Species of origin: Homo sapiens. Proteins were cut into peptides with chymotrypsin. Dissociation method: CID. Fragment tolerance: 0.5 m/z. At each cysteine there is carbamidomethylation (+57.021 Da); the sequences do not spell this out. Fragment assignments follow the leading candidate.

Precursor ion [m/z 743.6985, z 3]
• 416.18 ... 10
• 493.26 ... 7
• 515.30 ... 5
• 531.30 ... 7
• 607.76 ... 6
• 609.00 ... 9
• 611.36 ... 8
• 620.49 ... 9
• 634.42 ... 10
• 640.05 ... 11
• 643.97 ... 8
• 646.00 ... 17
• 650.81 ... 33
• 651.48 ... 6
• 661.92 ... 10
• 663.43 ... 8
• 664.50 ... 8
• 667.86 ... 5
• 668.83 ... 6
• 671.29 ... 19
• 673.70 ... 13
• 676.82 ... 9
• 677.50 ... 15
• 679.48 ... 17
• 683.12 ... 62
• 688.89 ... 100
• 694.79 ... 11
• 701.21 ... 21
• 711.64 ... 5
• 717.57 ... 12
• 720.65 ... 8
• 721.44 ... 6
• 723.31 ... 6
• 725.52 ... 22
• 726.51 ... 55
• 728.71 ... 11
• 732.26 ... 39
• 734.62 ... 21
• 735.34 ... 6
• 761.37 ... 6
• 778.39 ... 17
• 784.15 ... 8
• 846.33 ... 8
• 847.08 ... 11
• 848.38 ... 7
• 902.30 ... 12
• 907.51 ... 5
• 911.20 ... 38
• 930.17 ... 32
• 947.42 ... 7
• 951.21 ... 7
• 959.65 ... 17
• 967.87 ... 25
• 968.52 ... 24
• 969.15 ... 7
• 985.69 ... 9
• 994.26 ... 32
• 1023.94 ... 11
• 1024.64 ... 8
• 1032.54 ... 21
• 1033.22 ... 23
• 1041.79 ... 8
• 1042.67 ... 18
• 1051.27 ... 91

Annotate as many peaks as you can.
- y15^3+, 620.49
- y11^2+, 661.92
- b5, 663.43
- b17^3+, 688.89
- y12^2+, 726.51
- b6-NH3, 761.37
- b6, 778.39
- y13^2+, 784.15
- y14^2+, 848.38
- b7, 907.51
- b15^2+, 911.20
- y15^2+, 930.17
- y16^2+, 994.26
- b17^2+, 1032.54
- y17^2+, 1051.27

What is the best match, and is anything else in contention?
KNKYEDEINKRTTAENEF (firm, 99%)

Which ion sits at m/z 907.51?
The signal at m/z 907.51 is annotated b7: the first 7 residues (KNKYEDE), charge 1+.